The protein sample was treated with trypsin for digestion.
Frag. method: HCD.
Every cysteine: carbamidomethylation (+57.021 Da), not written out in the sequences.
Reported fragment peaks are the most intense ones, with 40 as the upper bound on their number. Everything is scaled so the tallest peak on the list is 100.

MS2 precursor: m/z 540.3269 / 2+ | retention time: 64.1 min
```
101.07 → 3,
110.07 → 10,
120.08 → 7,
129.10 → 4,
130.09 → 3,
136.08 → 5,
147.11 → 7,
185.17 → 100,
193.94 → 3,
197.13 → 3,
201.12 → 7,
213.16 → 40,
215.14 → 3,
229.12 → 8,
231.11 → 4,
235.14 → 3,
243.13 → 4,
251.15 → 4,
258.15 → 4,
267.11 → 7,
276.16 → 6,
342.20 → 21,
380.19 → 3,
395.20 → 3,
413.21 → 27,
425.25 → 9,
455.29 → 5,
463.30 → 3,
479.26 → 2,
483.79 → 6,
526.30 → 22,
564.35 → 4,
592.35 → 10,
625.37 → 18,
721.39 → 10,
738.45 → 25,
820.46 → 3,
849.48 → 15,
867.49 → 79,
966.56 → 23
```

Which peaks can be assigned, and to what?
110.07  imm H
129.10  y1-H2O
130.09  y1-NH3
147.11  y1
185.17  a2
201.12  internal VQ[Deamidated]-CO
213.16  b2
215.14  internal Q[Deamidated]L-CO
229.12  internal VQ[Deamidated]
243.13  internal Q[Deamidated]L
251.15  internal LH
258.15  y2-H2O
267.11  internal HE
276.16  y2
342.20  b3
380.19  internal LHE
395.20  y3-H2O
413.21  y3
425.25  y7-H2O++
455.29  b4
463.30  internal LVLH
479.26  internal VLHE
483.79  y8++
526.30  y4
625.37  y5
738.45  y6
849.48  y7-H2O
867.49  y7
966.56  y8

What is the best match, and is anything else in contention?
IVQ[Deamidated]LVLHEK (0.99)

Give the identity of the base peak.
The signal at m/z 185.17 is annotated a2: the first 2 residues (IV), charge 1+, minus CO.

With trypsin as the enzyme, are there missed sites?
Count: 0.

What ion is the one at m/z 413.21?
m/z 413.21: y3, the last 3 residues (HEK), charge 1+.

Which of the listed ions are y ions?
y1, y2, y3, y4, y5, y6, y7 and y8.